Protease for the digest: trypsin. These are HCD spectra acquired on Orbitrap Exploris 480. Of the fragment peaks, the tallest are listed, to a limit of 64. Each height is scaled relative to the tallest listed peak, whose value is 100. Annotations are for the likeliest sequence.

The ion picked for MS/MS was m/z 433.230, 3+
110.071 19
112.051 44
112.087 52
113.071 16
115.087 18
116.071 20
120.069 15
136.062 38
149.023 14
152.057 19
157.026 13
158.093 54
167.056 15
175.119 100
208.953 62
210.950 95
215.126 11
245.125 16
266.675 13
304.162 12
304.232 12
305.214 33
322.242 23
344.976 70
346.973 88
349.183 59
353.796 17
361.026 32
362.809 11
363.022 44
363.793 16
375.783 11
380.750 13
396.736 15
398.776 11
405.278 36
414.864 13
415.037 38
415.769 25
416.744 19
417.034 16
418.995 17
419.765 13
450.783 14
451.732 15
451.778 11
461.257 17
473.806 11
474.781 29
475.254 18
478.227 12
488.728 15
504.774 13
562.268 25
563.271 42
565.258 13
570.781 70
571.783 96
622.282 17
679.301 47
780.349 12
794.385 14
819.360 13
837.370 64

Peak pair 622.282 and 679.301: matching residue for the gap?
A residue mass of 57.021, that of glycine (G), matches the observed gap of 57.019.

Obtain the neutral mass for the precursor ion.
1296.668 Da, the result of (m/z minus 1.00728) times 3.

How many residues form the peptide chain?
The peptide is 10 residues long.

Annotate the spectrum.
m/z 175.12: y1 +R
m/z 349.18: y3 +SS
m/z 478.23: y4 +E
m/z 565.26: y5 +S
m/z 622.28: y6 +G
m/z 679.30: y7 +G
m/z 780.35: y8 +T
m/z 837.37: y9 +G
m/z 475.25: b7++
m/z 158.09: y1-NH3
m/z 245.13: y2-NH3
m/z 819.36: y9-H2O
m/z 112.09: immonium R-NH3
m/z 305.21: cleaved tag

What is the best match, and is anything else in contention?
#1 [TMTpro]-RGTGGSESSR (confidence 99%)

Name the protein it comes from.
SUN domain-containing protein 2 (SUN2, Q9UH99), residues 105 to 114.

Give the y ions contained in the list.
y1, y3, y4, y5, y6, y7, y8 and y9.

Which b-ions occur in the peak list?
b7.

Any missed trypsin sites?
missed=1; after R1.